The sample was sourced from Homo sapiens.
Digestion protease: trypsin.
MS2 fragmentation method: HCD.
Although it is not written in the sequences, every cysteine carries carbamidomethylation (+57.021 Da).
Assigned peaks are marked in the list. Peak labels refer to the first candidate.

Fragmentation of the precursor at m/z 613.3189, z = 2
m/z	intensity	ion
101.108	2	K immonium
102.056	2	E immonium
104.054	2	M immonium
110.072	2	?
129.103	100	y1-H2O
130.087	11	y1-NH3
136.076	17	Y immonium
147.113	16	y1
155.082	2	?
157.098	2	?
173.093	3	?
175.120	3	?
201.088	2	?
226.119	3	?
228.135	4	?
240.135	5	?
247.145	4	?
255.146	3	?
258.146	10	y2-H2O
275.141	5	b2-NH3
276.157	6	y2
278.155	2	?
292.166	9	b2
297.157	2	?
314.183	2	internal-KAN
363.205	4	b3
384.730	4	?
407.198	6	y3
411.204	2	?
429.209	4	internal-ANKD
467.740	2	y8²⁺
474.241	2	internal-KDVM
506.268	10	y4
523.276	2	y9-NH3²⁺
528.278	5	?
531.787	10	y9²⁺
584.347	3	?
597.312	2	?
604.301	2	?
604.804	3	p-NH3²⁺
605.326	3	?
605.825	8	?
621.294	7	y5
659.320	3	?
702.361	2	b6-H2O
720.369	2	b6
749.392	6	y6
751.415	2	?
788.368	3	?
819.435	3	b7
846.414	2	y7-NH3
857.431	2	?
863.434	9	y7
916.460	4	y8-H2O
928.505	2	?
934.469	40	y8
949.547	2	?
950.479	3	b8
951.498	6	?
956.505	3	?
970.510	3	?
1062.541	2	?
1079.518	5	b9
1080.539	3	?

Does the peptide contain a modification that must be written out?
Negative.

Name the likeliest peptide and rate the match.
1. YKANKDVMEK (99%)

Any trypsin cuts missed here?
2 (after K2 and K5).